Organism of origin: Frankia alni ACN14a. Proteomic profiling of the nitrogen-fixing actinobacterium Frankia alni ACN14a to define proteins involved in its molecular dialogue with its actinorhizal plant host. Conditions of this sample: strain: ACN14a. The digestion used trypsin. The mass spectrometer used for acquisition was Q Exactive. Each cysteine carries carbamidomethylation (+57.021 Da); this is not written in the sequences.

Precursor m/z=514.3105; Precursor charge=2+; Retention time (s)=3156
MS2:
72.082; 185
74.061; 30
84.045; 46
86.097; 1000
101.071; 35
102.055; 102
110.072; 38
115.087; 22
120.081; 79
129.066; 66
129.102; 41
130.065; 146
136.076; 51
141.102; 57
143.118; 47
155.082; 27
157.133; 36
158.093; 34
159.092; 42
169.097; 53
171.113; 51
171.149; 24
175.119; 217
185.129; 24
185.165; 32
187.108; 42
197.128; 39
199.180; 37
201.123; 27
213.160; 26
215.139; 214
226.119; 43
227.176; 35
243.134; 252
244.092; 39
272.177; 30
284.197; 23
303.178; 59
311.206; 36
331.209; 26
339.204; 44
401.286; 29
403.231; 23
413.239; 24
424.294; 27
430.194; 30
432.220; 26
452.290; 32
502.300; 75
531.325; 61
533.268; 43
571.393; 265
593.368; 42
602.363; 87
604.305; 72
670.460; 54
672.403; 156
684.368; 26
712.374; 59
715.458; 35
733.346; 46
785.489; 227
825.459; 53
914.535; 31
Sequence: IEIGIVLDR
Conf.: 99%
Elemental formula: C46H82N12O14
Calculated monoisotopic mass: 1026.6073 Da
Cleavages seen: 7 of 8
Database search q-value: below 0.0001
Measured neutral mass: 1026.606 Da
Residues the ladder does not order: L7-D8
Peak assignments: immonium V (72.08), immonium E-H2O (84.05), immonium L/I (86.10), immonium E (102.06), y1-NH3 (158.09), y1 (175.12), internal IV-CO (185.17), internal IV (213.16), a2 (215.14), b2 (243.13), internal IGI (284.20), y3 (403.23), b4 (413.24), y4 (502.30), y6 (672.40), y7 (785.49), y8 (914.54)
Probable second peptide in the scan: IGPAIIELEATEQR (3+, m/z 513.95): b2 (171.11), y2 (303.18), b4 (339.20), y3 (432.22), b5 (452.29), y4 (533.27), y5 (604.31), y6 (733.35)